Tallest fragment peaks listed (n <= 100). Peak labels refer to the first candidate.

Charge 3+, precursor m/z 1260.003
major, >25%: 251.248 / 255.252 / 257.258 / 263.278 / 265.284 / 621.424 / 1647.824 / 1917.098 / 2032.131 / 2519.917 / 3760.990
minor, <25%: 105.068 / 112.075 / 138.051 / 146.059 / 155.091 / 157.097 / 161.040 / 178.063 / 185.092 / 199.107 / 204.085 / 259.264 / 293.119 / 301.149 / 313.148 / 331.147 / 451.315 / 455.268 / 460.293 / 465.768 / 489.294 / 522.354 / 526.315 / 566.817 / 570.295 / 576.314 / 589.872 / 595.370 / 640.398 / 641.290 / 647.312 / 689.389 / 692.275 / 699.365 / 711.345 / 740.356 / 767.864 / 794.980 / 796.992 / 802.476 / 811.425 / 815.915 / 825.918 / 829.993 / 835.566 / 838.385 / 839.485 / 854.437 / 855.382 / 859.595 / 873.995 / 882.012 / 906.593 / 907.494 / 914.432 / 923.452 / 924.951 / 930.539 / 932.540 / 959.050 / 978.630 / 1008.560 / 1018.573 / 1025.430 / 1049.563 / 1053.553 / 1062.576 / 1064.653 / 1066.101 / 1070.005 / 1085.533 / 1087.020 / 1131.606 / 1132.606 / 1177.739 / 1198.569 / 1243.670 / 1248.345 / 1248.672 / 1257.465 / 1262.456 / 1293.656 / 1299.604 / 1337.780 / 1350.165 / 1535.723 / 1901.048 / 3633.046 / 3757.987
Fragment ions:
451.315  y1 +K(tmtpro)
522.354  y2 +A
621.424  y3 +V
835.566  y5 +TI
906.593  y6 +A
1064.653  y8 +SA
1177.739  y9 +L
794.980  y13 2+
882.012  y15 2+ +SS
1917.098  y17 +PG
959.050  y17 2+
2032.131  y18 +D
1066.101  y19 2+ +V
1243.670  y22 2+ +QNL
689.389  b4
802.476  b5 +I
930.539  b6 +Q
1132.606  b8 +MA
1647.824  b12
829.993  y14-NH3 2+
157.097  int. SP-CO
185.092  int. SP
313.148  int. PSQ
Call: (tmtpro)-ANQAIQMAC(cam)QNLVDPGSSPSQVLSAATIVAK(tmtpro) (0.99)
Mods: a TMTpro tag on the N-terminus, carbamidomethylation on C9 and a TMTpro tag on K31 | Calculated monoisotopic mass: 3777.0050 Da | Backbone bonds with an ion: 17 of 30 | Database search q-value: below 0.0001 | Order not shown by the fragments: A1-A4, M7-A8, Q10-L12, P15-G16, P19-V22, S24-A25, T27-I28

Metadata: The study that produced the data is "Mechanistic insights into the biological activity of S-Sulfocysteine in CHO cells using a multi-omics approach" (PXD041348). The specimen is from Cricetulus griseus. Experimental condition: run type: fraction series; strain: CHO-K1 GS; material: cells; extract: tryptic peptides, high pH reversed-phase fraction; fraction: fraction 4. Proteins were subjected to digestion with trypsin. The data come from timsTOF Pro.